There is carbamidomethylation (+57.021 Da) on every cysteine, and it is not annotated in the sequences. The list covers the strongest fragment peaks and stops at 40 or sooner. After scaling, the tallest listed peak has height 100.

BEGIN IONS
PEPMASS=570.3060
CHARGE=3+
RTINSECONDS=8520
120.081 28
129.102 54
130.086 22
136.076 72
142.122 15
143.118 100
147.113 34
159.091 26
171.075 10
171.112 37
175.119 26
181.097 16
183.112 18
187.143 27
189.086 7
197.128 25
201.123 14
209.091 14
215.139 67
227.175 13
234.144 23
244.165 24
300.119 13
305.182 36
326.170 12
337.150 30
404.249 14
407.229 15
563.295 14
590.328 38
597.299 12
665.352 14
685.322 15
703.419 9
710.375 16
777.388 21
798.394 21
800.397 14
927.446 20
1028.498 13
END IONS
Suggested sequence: AVINHESGPTIWVASK - very likely, 90%
Modified residues: none
Theoretical neutral mass: 1707.8944 Da
Precursor error: +1.0 ppm
Intensity explained: 39%
Bonds covered: 7 of 15
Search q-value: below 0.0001
Fragment ions:
129.102	y1-H2O
130.086	y1-NH3
143.118	a2
147.113	y1
159.091	imm. W
171.112	b2
234.144	y2
305.182	y3
404.249	y4
590.328	y5
703.419	y6
Looks chimeric with: LTELYDYPK (2+, m/z 571.29): b2 215.139, y2 244.165, y3 407.229, y5 685.322, y7 927.446, y8 1028.498

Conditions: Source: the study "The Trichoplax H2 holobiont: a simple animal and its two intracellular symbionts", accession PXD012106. Source organism: Trichoplax sp. H2. Recorded for this sample: material: whole animals. Enzymatic digestion was performed using trypsin. Run on Q Exactive, fragmented with HCD.